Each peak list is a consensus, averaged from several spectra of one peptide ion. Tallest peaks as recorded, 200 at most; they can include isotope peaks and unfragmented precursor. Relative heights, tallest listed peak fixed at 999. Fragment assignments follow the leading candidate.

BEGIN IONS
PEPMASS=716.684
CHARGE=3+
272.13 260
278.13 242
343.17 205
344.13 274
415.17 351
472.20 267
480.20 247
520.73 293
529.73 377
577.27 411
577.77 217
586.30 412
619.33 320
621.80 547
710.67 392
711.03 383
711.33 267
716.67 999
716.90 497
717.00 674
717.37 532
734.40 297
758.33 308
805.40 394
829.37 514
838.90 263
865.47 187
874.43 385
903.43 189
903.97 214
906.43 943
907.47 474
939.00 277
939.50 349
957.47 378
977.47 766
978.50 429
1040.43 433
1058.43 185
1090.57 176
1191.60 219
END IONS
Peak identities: 278.13 [y2]; 520.73 [b10-H2O²⁺]; 529.73 [b10²⁺]; 577.27 [b11-H2O²⁺]; 586.30 [b11²⁺]; 619.33 [y5]; 621.80 [b12²⁺]; 710.67 [prec-H2O³⁺]; 734.40 [y6]; 758.33 [b7]; 805.40 [y7]; 829.37 [b8]; 906.43 [y8]; 907.47 [y8 13C]; 957.47 [b9]; 977.47 [y9]; 978.50 [y9 13C]; 1058.43 [b10]; 1090.57 [y10]; 1191.60 [y11]
Match: VPTDESEAQTLATADLDLMK 99%
PTMs: none; Calculated monoisotopic mass: 2147.0304 Da; Share of listed intensity explained: 52%; Bonds covered: 10 of 19; Protein match: Anion exchange protein 2 (Slc4a2, P23347); Stretches of unproven order: V1-E7, L16-L18, M19-K20

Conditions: The specimen is from Rattus norvegicus. MS/MS fragmentation: CID. MS2 resolution: low (0.5 m/z tolerance).